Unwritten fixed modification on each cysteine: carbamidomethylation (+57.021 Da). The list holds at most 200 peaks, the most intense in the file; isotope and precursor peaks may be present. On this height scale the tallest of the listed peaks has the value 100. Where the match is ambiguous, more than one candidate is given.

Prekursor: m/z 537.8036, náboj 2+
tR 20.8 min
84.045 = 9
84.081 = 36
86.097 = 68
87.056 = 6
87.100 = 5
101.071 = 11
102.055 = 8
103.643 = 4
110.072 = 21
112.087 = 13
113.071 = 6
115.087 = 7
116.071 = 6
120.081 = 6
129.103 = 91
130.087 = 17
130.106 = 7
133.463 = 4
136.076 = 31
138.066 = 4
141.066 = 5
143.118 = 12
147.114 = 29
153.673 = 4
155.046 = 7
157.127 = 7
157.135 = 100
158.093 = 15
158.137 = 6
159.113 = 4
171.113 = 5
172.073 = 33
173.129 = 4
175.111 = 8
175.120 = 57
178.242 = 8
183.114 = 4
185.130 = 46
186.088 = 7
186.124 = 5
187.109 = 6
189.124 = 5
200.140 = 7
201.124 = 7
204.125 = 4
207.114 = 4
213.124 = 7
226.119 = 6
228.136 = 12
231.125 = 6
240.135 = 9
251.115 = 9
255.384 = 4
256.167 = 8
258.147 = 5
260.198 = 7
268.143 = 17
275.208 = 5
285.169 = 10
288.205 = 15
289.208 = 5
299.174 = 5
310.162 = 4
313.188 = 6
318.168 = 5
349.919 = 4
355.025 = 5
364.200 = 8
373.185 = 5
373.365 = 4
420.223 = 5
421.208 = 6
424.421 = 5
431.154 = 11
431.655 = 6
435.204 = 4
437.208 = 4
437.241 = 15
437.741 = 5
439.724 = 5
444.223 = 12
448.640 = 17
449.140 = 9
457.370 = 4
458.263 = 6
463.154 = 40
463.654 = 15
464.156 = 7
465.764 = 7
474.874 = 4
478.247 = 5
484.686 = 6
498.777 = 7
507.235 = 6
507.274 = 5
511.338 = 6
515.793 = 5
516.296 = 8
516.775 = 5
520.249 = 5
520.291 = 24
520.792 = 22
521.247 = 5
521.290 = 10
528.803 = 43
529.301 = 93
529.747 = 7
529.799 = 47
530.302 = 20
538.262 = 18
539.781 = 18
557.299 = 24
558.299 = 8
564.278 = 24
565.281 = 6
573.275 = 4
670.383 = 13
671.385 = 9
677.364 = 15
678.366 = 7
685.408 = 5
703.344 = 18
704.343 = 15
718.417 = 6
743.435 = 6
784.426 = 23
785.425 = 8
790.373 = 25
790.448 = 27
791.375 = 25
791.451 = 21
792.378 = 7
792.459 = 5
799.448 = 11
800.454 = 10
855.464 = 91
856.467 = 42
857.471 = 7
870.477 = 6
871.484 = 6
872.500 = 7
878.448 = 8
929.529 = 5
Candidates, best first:
1) QRLLSSNTR, 99%
Modified residues: none
Monoisotopic mass: 1073.5942 Da
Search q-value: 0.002
Precursor neutral mass: 1073.593 Da
Order taken from the database: Q1-R2
Matched peaks: 529.301 (parent-NH3++) | 86.097 (L/I immonium) | 175.120 (y1) | 529.799 (parent-NH3++ M+1) | 528.803 (parent-H2O++) | 790.448 (y7) | 564.278 (y5) | 791.451 (y7 M+1) | 530.302 (parent-NH3++ M+2) | 268.143 (b2-NH3) | 677.364 (y6) | 158.093 (y1-NH3) | 112.087 (R-NH3 immonium) | 799.448 (b7) | 101.071 (a1) | 800.454 (b7 M+1) | 285.169 (b2) | 84.045 (Q-NH3 immonium) | 678.366 (y6 M+1) | 565.281 (y5 M+1) | 511.338 (b4) | 87.056 (N immonium) | 685.408 (b6) | 373.185 (y3-NH3) | 792.459 (y7 M+2) | 929.529 (y8-NH3) | 87.100 (L/I immonium M+1)

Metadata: The sample derives from Prevotella intermedia ATCC 25611 = DSM 20706. The sample: strain: ATCC 25611; medium: brain-heart infusion and tryptic soy broth with hemin, vitamin K and cysteine; time: 24 h growth. Digested with trypsin. Mass spectrometer: Orbitrap Fusion Lumos.